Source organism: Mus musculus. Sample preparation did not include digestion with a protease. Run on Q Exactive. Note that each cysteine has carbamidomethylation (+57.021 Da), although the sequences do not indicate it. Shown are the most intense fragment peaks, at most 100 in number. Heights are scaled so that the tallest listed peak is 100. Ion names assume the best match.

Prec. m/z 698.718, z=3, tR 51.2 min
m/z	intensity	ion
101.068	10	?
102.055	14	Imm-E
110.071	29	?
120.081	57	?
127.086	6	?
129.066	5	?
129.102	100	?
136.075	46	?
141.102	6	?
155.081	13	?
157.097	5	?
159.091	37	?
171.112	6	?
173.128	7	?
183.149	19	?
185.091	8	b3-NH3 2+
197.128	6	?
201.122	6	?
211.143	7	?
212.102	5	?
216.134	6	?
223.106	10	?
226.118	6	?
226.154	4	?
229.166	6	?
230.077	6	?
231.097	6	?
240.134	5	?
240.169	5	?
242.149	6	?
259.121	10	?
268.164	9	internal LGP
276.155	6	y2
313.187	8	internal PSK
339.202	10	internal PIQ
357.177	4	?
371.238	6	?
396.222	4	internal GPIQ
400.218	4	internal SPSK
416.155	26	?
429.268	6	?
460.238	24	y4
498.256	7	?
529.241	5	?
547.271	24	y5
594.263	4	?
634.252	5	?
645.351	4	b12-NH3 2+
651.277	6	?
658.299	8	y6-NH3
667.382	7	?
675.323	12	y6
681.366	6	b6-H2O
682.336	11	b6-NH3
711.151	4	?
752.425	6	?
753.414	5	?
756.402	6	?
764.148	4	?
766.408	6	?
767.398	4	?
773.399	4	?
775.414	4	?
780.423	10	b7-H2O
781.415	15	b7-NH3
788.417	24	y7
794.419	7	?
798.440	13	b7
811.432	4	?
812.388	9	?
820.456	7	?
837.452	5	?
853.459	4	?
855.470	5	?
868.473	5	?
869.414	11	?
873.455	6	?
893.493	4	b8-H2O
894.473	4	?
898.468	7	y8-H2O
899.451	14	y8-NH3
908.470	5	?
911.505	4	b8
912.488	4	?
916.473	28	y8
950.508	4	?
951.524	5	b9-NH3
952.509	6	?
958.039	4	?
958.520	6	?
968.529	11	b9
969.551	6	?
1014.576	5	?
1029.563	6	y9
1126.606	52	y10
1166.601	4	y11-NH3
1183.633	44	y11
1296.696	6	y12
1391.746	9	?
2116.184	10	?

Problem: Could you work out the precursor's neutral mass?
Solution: It comes to 2093.132 Da, via (m/z − 1.00728) × 3.

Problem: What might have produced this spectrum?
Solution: QEKVDVVLGPIQLQSPSKE
Estimated confidence: confident

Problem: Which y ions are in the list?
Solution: y2, y4, y5, y6, y7, y8, y9, y10, y11 and y12.

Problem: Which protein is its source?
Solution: Scavenger receptor cysteine-rich domain-containing protein DMBT1 (Dmbt1, Q60997), residues 2008 to 2026.